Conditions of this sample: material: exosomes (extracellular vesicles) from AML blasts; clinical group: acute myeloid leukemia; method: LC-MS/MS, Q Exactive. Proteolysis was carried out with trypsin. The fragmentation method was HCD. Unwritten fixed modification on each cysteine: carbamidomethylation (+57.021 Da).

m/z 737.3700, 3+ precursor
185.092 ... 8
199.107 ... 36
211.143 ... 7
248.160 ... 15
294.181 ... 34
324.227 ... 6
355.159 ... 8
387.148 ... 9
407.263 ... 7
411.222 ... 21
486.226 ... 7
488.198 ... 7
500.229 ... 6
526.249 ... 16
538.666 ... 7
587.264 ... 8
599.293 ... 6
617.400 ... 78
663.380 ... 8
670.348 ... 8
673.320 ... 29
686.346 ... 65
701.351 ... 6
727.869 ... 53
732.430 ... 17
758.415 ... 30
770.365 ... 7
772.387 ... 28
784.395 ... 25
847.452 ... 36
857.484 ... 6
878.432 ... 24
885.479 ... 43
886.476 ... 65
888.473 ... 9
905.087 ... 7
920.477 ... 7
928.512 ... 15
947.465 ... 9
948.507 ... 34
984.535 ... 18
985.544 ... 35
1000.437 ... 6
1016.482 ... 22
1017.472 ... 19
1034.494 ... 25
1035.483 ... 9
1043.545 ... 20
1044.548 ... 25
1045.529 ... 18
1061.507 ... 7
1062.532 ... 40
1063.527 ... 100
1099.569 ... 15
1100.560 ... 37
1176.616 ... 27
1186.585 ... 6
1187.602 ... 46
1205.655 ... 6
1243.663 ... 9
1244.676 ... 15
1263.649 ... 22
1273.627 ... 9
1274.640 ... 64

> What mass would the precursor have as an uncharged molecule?
Multiplying (m/z − 1.00728) by 3 gives a neutral mass of 2209.088 Da.

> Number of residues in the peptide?
A total of 19 residues.

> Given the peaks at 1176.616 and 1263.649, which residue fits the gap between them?
Observed difference: 87.033. Matching residue: serine (S). Residue mass: 87.032.

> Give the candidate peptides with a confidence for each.
1. LKNDQANYSLN(+0.98)TDDPLIFK (prob. 99%)

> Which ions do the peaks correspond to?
{"y2": 294.181, "y3": 407.263, "y5": 617.400, "y6": 732.430, "y7": 847.452, "y8": 948.507, "y9": 1063.527, "y10": 1176.616, "y11": 1263.649, "b6": 670.348, "b7": 784.395, "b8": 947.465, "b9": 1034.494, "y9-H2O": 1045.529, "b9-H2O": 1016.482, "b9-NH3": 1017.472, "b12-H2O++": 673.320, "internal PLI": 324.227}

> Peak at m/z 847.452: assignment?
m/z 847.452: y7, the last 7 residues (DDPLIFK), charge 1+.

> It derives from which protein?
Adenosine deaminase (ADA, P00813), residues 283 to 301.

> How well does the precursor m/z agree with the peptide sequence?
Using the theoretical m/z of 737.3707, one obtains an error of -1.0 ppm.